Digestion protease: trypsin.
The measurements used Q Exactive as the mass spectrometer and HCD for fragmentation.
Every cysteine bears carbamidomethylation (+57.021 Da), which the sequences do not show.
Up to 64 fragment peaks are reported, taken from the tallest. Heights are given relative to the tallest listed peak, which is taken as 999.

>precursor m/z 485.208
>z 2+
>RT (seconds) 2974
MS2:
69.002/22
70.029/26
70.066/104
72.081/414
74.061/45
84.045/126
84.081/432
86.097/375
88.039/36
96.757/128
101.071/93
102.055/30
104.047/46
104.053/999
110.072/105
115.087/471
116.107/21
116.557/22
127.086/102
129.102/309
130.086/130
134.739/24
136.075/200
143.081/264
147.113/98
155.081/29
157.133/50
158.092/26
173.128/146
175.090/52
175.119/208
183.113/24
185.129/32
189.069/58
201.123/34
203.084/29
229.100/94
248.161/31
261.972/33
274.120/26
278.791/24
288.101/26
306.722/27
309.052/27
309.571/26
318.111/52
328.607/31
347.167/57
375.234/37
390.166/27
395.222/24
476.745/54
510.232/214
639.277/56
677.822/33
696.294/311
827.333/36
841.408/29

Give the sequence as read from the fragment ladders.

Taking the precursor at m/z 485.208 with its charge of 2+, we get a neutral mass of 968.401 Da.

We read the y series from the C-terminus, starting from water plus a proton (19.018):
y1 175.119: +156.101 = R
y3 347.167: +172.048 = a gap consistent with D + G
y4 510.232: +163.065 = Y
y5 639.277: +129.045 = E
y6 696.294: +57.017 = G
y7 827.333: +131.039 = M
MH+ exceeds the last y ion by 142.08, corresponding to a mass that would fit A + A

Reading the b ions from the N-terminus, with a proton (1.007) as the start:
b2 143.081: +142.074 = a mass that would fit A + A
b3 274.120: +131.039 = M

Putting the steps together: [142.074 Da]MGEY[172.048 Da]R. This is not a full sequence.

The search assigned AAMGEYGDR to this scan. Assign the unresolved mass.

AA weighs 142.074, for the gap of 142.074.
GD weighs 172.048, for the gap of 172.048.
The whole peptide comes to 968.402 Da, against 968.401 measured.

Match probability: 0.99
Identified fragments: Imm-E-H2O at 84.05; Imm-D at 88.04; Imm-E at 102.06; Imm-M at 104.05; a2+ at 115.09; Imm-Y at 136.08; b2+ at 143.08; y1-NH3+ at 158.09; int(AM-CO) at 175.09; y1+ at 175.12; int(MG) at 189.07; int(AM) at 203.08; b3+ at 274.12; int(MGE) at 318.11; y3+ at 347.17; y4+ at 510.23; y5+ at 639.28; y6+ at 696.29; y7+ at 827.33